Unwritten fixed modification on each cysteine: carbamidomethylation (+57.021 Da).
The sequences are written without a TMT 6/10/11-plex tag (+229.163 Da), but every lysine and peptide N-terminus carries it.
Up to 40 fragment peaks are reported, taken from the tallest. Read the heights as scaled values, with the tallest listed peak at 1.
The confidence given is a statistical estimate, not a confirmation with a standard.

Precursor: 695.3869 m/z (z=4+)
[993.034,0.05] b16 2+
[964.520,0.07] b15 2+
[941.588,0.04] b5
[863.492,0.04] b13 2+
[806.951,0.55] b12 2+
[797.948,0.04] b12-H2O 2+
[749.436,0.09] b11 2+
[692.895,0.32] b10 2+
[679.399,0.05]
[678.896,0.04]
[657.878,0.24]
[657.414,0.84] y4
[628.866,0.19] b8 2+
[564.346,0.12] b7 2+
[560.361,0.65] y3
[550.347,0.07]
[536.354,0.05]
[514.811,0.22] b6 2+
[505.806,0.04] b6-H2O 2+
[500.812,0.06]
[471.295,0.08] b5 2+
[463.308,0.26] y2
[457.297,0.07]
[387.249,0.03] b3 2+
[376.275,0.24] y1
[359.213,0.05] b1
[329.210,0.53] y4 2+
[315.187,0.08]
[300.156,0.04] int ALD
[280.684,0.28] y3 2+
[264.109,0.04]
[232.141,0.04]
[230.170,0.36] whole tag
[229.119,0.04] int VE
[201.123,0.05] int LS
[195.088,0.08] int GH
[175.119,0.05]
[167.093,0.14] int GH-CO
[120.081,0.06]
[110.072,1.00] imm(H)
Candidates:
* EKGPASVEGALDLSDGHPPSK - almost certain, 99%
Modifications: only the fixed ones
Molecular formula: C113[13C]12H203N28[15N]3O39
Monoisotopic mass: 2777.5168 Da
Precursor mass error: +0.6 ppm
Cleavages seen: 16 of 20

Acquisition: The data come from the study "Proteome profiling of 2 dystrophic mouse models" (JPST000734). The sample was obtained from Mus musculus. Protease: trypsin. Mass spectrometer Q Exactive, fragmentation HCD.